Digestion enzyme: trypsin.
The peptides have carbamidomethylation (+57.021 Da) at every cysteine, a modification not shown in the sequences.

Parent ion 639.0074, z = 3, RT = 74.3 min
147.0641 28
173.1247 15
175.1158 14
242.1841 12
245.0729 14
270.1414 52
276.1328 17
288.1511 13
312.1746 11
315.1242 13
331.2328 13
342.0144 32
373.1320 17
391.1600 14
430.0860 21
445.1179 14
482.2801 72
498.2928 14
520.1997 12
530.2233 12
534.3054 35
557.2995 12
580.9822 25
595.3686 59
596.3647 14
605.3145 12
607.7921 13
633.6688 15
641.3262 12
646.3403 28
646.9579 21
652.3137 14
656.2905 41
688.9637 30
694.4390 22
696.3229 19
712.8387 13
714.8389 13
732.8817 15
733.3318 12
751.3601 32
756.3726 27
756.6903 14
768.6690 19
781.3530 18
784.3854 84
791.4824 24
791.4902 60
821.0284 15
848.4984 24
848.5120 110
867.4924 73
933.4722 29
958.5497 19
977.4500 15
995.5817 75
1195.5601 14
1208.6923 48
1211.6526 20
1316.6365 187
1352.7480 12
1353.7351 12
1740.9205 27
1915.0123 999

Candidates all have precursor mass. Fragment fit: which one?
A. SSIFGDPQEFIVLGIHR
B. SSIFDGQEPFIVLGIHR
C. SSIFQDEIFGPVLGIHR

C fits best. Matched ions (b and y): 7 for A, 7 for B and 12 for C.

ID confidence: very high
Identified fragments: 175.1158 -> y1, 270.1414 -> b3-H2O, 288.1511 -> b3, 312.1746 -> y2, 482.2801 -> y4, 498.2928 -> y9++, 595.3686 -> y5, 694.4390 -> y6, 791.4902 -> y7, 848.5120 -> y8, 995.5817 -> y9, 1352.7480 -> y12, 1740.9205 -> b16, 1915.0123 -> p